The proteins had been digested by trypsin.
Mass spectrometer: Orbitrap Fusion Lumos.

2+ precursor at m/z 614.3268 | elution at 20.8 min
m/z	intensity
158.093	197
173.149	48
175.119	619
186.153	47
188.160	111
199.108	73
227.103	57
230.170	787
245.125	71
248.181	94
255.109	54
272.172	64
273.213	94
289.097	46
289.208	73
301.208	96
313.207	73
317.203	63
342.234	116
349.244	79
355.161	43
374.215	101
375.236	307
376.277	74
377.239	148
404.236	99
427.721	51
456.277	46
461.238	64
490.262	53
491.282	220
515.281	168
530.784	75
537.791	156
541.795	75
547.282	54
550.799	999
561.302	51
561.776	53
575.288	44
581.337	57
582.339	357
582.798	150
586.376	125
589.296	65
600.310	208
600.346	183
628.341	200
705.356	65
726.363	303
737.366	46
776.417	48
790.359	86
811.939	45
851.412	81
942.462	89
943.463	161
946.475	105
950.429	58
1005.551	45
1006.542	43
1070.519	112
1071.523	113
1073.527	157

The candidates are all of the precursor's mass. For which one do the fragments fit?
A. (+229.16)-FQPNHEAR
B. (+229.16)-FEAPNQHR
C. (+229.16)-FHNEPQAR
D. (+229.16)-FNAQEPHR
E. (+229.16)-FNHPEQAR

E fits best. Series b and y, matched ions: 3 for A, 3 for B, 7 for C, 5 for D and 9 for E.

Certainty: 0.99
Peak annotations: y1 = 175.119 | y3 = 374.215 | y5 = 600.310 | y6 = 737.366 | y7 = 851.412 | b1 = 377.239 | b2 = 491.282 | b3 = 628.341 | b5++ = 427.721 | y1-NH3 = 158.093 | a1 = 349.244 | a3 = 600.346 | int. PEQ = 355.161 | cleaved tag = 230.170